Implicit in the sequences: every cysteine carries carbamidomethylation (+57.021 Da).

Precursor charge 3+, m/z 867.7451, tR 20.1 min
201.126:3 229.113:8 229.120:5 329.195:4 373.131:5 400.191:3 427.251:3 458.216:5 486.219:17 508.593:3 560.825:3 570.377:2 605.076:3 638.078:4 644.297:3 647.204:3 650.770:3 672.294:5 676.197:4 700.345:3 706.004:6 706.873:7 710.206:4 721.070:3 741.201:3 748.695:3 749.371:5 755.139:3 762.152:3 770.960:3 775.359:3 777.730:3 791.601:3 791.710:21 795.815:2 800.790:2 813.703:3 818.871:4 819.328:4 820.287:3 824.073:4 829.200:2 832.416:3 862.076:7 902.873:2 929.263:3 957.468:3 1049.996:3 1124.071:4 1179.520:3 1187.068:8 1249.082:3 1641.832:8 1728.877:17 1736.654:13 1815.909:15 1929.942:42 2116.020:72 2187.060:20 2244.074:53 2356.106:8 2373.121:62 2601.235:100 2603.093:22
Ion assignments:
a2 201.13
b2 229.12
b5 486.22
y11++ 560.83
y5 570.38
b6 672.29
y13++ 706.87
y22+++ 791.71
precursor-NH3+++ 862.08
y19-NH3++ 1050.00
y22++ 1187.07
y15 1641.83
y16 1728.88
y17 1815.91
y18 1929.94
y19 2116.02
y20 2187.06
y21 2244.07
b22 2356.11
y22 2373.12
precursor 2601.24
Proposed peptide: DIEGAWNSSTQYEGGNKGHRPAVK, 99%
Molecular formula: C111H169N35O38; Calculated monoisotopic mass: 2600.2368 Da; Precursor mass error: -9.0 ppm; Share of listed intensity explained: 74%; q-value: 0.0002; Source protein: Glutamine synthetase (glnA, P0A9C7); Stretches of unproven order: D1-I2, T10-Q11, Y12-E13, G14-H19, R20-A22, V23-K24

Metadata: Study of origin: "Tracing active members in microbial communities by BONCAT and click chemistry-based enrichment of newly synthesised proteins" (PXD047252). Organisms in this study: Saccharomyces cerevisiae and Escherichia coli str. K-12 substr. W3110. Experimental condition: extract: newly synthesised protein eluate (amino acid-blocked streptavidin beads). Digestion: trypsin. The peptides were measured on Bruker Daltonics timsTOF series.